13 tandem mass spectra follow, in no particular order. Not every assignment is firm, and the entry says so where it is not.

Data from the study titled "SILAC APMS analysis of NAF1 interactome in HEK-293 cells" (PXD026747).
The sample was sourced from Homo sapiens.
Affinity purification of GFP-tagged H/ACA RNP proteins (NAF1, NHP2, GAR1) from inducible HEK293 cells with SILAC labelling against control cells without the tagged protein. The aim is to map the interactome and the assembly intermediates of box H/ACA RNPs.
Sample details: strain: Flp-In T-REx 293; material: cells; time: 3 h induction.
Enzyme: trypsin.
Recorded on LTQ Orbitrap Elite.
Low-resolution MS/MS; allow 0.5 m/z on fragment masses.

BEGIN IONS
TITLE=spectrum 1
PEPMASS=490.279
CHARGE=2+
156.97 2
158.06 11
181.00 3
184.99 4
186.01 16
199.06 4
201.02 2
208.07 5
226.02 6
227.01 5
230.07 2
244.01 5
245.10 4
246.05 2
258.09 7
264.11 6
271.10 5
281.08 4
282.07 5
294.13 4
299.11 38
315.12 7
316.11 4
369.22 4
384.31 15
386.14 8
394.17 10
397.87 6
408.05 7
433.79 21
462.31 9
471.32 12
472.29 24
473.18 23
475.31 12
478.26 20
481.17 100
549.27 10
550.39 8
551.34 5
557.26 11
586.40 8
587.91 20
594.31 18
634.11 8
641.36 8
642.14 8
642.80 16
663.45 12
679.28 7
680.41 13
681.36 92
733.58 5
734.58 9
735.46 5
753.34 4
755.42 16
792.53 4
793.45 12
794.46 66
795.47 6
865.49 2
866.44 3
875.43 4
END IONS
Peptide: NALSSLWGK[Label:2H(4)] (very high)
Monoisotopic mass: 978.5436 Da
Source protein: Eukaryotic translation initiation factor 3 subunit E (EIF3E, P60228)
Location: 164-172
Neutral mass: 978.543 Da
Residues the ladder does not order: S5-L6, G8-K9
Ion assignments: p-H2O 2+ = 481.17; y6 = 681.36; y7 = 794.46; b3 = 299.11; y5 = 594.31; b7-NH3 = 755.42; b2 = 186.01; a2 = 158.06; y3 = 394.17; b4 = 386.14; b6 = 586.40; y7 13C = 795.47; a3 = 271.10; b3-NH3 = 282.07; y2 = 208.07; b3-H2O = 281.08; b4-NH3 = 369.22; y8 = 865.49

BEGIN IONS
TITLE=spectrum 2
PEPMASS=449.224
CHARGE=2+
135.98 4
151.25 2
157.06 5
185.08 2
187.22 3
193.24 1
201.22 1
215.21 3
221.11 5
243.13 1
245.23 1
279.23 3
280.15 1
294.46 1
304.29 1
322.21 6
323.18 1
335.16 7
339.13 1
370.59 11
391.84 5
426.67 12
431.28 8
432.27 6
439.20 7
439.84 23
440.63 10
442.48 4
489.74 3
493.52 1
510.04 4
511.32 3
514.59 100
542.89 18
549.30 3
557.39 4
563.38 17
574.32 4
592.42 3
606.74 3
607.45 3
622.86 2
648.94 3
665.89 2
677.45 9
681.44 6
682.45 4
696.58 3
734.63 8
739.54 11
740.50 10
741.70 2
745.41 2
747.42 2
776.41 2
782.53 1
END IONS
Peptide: YGNPWEK[Label:2H(4)] (very high)
Monoisotopic mass: 896.4330 Da
Neutral mass: 896.433 Da
Residues the ladder does not order: W5-E6
Ion assignments: y4 = 563.38; y5 = 677.45; y6 = 734.63; b3 = 335.16; b4 = 432.27; b2 = 221.11; b6 = 747.42; y1 = 151.25

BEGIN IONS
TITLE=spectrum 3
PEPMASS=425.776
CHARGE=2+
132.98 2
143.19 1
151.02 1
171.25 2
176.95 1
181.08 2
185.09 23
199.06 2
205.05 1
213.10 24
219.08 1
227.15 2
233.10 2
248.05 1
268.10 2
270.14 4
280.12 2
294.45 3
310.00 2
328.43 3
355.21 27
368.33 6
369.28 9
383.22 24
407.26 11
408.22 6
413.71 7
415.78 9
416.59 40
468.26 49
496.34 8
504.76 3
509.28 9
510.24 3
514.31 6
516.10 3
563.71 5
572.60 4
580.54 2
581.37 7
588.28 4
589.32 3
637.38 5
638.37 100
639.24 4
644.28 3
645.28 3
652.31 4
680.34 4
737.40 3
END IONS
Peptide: LVGIISSR[Label:13C(6)] (very high)
Monoisotopic mass: 849.5379 Da
Source protein: Inosine-5'-monophosphate dehydrogenase 2 (IMPDH2, P12268)
Location: 154-161
Neutral mass: 849.537 Da
Residues the ladder does not order: none
Ion assignments: y6 = 638.37; y4 = 468.26; p-H2O 2+ = 416.59; y3 = 355.21; b4 = 383.22; b2 = 213.10; a2 = 185.09; y7 2+ = 369.28; b5 = 496.34; y5 = 581.37; y6 13C = 639.24; b3 = 270.14; b7-H2O = 652.31; y7 = 737.40; y2 = 268.10; y1 = 181.08

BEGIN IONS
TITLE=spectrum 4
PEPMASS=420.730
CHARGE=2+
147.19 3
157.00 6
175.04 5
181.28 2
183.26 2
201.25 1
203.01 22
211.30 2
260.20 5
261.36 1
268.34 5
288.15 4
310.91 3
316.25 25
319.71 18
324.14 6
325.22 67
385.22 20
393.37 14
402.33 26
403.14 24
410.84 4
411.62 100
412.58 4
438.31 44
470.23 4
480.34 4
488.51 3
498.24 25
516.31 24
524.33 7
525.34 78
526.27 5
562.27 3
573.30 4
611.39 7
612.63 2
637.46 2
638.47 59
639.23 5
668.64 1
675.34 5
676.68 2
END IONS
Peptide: SDLSLGSR[Label:13C(6)] (very high)
Monoisotopic mass: 839.4444 Da
Source protein: Sorting nexin-18 (SNX18, Q96RF0)
Location: 199-206
Neutral mass: 839.445 Da
Residues the ladder does not order: S1-D2
Ion assignments: p-H2O 2+ = 411.62; y5 = 525.34; y3 = 325.22; y6 = 638.47; y4 = 438.31; b3 = 316.25; b5-H2O = 498.24; b5 = 516.31; b2 = 203.01; b4-H2O = 385.22; y6 2+ = 319.71; a2 = 175.04; y2 = 268.34; y5 13C = 526.27; b6 = 573.30; a3 = 288.15; y1 = 181.28

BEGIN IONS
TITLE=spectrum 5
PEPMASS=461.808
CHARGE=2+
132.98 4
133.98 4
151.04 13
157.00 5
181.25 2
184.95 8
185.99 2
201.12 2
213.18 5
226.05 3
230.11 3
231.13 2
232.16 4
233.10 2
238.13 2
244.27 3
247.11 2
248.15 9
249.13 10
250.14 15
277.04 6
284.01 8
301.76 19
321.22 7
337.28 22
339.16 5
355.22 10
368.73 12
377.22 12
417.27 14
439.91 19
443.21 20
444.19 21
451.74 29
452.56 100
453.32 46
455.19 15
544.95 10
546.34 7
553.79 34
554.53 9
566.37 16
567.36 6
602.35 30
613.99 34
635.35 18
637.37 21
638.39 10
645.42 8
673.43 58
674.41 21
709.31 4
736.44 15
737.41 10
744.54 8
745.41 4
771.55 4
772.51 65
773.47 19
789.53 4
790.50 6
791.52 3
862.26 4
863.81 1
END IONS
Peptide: R[Label:13C(6)]LTPQAVK[Label:2H(4)] (very high)
Monoisotopic mass: 921.6005 Da
Source protein: Eukaryotic translation initiation factor 2 subunit 1 (EIF2S1, P05198)
Location: 183-190
Neutral mass: 921.601 Da
Residues the ladder does not order: R1-T3, P4-Q5
Ion assignments: p-H2O 2+ = 452.56; b7 = 772.51; b6 = 673.43; b5 = 602.35; b6 2+ = 337.28; b6 13C = 674.41; b5 2+ = 301.76; b7 13C = 773.47; y2 = 250.14; y1 = 151.04; b3 = 377.22; a2 = 248.15; a7 = 744.54; a6 = 645.42; y5 = 546.34; y3 = 321.22; y2-H2O = 232.16

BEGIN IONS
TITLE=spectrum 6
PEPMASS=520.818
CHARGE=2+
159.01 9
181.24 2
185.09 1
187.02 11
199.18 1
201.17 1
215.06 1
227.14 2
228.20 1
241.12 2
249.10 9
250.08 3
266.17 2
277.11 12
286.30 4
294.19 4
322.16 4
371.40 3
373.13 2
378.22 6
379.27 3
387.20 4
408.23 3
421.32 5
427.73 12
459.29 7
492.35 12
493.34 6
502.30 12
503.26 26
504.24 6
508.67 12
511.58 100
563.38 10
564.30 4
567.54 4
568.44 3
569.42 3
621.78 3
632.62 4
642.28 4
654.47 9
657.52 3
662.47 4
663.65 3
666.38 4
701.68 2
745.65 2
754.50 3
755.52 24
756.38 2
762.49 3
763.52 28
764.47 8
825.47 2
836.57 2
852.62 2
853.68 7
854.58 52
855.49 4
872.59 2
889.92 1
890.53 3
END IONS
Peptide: SVVTSIFGVK[Label:2H(4)] (very high)
Monoisotopic mass: 1039.6216 Da
Source protein: Isoleucine--tRNA ligase, cytoplasmic (IARS1, P41252)
Location: 1116-1125
Neutral mass: 1039.621 Da
Residues the ladder does not order: S1-V2, I6-V9
Ion assignments: p-H2O 2+ = 511.58; y8 = 854.58; a8 = 763.52; y7 = 755.52; y8 2+ = 427.73; b2 = 187.02; y6 = 654.47; y5 = 567.54; b3 = 286.30; y8 13C = 855.49; b4 = 387.20; b9 = 890.53; b6-H2O = 569.42; b9-H2O = 872.59; y7 13C = 756.38; y8-H2O = 836.57

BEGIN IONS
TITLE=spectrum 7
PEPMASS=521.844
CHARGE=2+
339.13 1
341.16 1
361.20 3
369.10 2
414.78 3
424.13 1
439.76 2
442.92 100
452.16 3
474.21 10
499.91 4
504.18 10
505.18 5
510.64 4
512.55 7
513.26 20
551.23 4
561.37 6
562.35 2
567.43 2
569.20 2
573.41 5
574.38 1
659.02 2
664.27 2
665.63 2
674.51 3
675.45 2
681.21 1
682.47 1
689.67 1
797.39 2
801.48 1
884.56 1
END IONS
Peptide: GTPLISPLIK[Label:2H(4)] (moderate)
Neutral mass: 1041.673 Da
Ion assignments: y8 2+ = 442.92; y4 = 474.21; y5 = 561.37; b6-H2O = 551.23; y6 = 674.51; b6 = 569.20; y5 13C = 562.35

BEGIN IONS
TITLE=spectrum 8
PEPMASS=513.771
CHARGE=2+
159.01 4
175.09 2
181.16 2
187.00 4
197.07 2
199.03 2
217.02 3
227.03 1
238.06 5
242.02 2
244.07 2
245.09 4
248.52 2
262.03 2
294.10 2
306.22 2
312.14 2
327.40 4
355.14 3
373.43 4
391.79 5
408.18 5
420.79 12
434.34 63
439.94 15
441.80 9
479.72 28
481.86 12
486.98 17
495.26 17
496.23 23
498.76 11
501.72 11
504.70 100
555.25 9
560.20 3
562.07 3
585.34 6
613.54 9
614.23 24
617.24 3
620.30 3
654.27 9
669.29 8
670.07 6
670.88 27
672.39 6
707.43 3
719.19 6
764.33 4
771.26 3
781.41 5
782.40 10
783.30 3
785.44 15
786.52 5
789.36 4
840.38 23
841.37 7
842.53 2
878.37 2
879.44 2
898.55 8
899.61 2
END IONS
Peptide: SVGEVM[Oxidation]GIGR[Label:13C(6)] (very high)
Monoisotopic mass: 1025.5271 Da
Source protein: Multifunctional protein CAD (CAD, P27708)
Location: 761-770
Neutral mass: 1025.527 Da
Residues the ladder does not order: S1-V2, G7-I8
Ion assignments: p-H2O 2+ = 504.70; y8 = 840.38; y8 2+ = 420.79; y6 = 654.27; y5 = 555.25; y8 13C = 841.37; y4 = 408.18; y2 = 238.06; a2 = 159.01; b8 = 789.36; b2 = 187.00; b4-H2O = 355.14; b8-H2O = 771.26; y1 = 181.16; b3 = 244.07

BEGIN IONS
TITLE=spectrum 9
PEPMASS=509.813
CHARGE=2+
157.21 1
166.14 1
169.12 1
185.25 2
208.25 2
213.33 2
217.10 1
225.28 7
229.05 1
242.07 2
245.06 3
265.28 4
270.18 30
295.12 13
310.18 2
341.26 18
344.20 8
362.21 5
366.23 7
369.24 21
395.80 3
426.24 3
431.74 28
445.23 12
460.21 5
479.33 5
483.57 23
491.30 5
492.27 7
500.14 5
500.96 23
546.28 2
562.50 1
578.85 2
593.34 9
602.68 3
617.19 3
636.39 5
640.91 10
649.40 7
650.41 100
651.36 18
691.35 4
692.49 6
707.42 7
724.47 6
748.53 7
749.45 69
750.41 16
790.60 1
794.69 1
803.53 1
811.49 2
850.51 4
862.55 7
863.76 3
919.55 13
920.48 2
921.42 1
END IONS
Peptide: VGIVGNLASGK[Label:2H(4)] (very high)
Monoisotopic mass: 1017.6121 Da
Source protein: Arf-GAP with GTPase, ANK repeat and PH domain-containing protein 1 (AGAP1, Q9UPQ3)
Location: 74-84
Neutral mass: 1017.611 Da
Residues the ladder does not order: G10-K11
Ion assignments: y7 = 650.41; y8 = 749.45; b3 = 270.18; y9 2+ = 431.74; p-H2O 2+ = 500.96; b4 = 369.24; y7 13C = 651.36; a4 = 341.26; y8 13C = 750.41; y10 = 919.55; y3 = 295.12; y6 = 593.34; y9 = 862.55; b8-NH3 = 707.42; y4 = 366.23; b8 = 724.47; b7-NH3 = 636.39; y5 = 479.33; b10-H2O = 850.51; b5 = 426.24; y10 13C = 920.48; b9 = 811.49

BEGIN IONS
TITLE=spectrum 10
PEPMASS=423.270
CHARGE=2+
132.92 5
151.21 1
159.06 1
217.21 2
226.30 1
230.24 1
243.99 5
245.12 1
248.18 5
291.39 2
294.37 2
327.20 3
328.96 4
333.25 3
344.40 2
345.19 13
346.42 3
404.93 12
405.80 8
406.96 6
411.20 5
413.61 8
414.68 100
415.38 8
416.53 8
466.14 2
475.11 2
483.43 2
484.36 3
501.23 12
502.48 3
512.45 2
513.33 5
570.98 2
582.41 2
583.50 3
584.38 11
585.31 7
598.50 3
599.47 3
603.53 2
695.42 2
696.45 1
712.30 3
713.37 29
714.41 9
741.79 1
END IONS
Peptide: K[Label:2H(4)]EAPAPPK[Label:2H(4)] (very high)
Monoisotopic mass: 844.5258 Da
Source protein: Large ribosomal subunit protein uL23 (RPL23A, P62750)
Location: 7-14
Neutral mass: 844.525 Da
Residues the ladder does not order: P4-A5, P7-K8
Ion assignments: p-H2O 2+ = 414.68; y7 = 713.37; y3 = 345.19; b5 = 501.23; y6 = 584.38; y7 13C = 714.41; y2 = 248.18; y5 = 513.33; b5-NH3 = 484.36; y3-H2O = 327.20; b3 = 333.25

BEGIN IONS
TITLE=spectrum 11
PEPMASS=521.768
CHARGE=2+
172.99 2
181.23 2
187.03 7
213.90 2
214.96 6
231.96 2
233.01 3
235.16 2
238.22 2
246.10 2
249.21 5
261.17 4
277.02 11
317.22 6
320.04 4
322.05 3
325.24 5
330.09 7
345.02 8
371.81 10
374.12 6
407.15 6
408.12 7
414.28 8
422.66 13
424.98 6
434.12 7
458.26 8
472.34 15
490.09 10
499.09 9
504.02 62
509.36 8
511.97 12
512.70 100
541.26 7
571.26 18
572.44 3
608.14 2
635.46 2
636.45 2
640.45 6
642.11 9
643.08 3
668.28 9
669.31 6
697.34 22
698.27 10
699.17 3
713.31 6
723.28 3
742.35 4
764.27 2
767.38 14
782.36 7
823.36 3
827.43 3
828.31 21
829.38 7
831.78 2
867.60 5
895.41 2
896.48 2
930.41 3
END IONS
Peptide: M[Oxidation]LLQSSEGR[Label:13C(6)] (moderate)
Neutral mass: 1041.521 Da
Ion assignments: p-H2O 2+ = 512.70; b5-H2O = 571.26; y7 = 782.36; y5 = 541.26; b3 = 374.12; b2 = 261.17; b5-H2O 13C = 572.44; a2 = 233.01; y8 = 895.41; y2 = 238.22; y1 = 181.23

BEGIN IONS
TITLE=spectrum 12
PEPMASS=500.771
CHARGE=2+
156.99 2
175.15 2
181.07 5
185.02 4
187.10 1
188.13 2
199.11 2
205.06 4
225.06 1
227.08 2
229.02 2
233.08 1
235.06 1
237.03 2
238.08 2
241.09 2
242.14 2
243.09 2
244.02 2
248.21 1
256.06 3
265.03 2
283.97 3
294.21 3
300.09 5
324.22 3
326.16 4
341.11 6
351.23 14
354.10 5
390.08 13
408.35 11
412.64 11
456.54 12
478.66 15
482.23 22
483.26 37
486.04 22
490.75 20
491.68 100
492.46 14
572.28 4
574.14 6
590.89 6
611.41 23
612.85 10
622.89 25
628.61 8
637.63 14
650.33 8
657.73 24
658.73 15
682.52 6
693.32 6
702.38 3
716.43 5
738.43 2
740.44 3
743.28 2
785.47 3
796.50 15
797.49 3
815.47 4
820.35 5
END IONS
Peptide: GM[Oxidation]NALFGLR[Label:13C(6)] (very high)
Monoisotopic mass: 999.5267 Da
Source protein: C2 domain-containing protein 5 (C2CD5, Q86YS7)
Location: 557-565
Neutral mass: 999.527 Da
Residues the ladder does not order: G1-M2, L5-F6
Ion assignments: p-H2O 2+ = 491.68; y5 = 611.41; y7 = 796.50; y3 = 351.23; b4 = 390.08; b6 = 650.33; y6 = 682.52; y1 = 181.07; b8 = 820.35; b2 = 205.06; y7 13C = 797.49; y2 = 294.21; b2-H2O = 187.10

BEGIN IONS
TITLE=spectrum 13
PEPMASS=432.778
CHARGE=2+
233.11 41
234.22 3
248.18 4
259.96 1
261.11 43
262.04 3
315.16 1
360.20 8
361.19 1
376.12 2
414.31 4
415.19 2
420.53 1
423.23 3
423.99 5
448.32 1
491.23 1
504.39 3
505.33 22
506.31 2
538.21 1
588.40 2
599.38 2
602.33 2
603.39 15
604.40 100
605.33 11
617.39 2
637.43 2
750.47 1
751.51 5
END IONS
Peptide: LFVGSIPK[Label:2H(4)] (very high)
Monoisotopic mass: 863.5418 Da
Neutral mass: 863.541 Da
Residues the ladder does not order: G4-S5, P7-K8
Ion assignments: y6 = 604.40; b2 = 261.11; a2 = 233.11; y5 = 505.33; y6 13C = 605.33; b3 = 360.20; p-H2O 2+ = 423.99; y7 = 751.51; y2 = 248.18; b5 = 504.39; b6-H2O = 599.38; b6 = 617.39; y5 13C = 506.31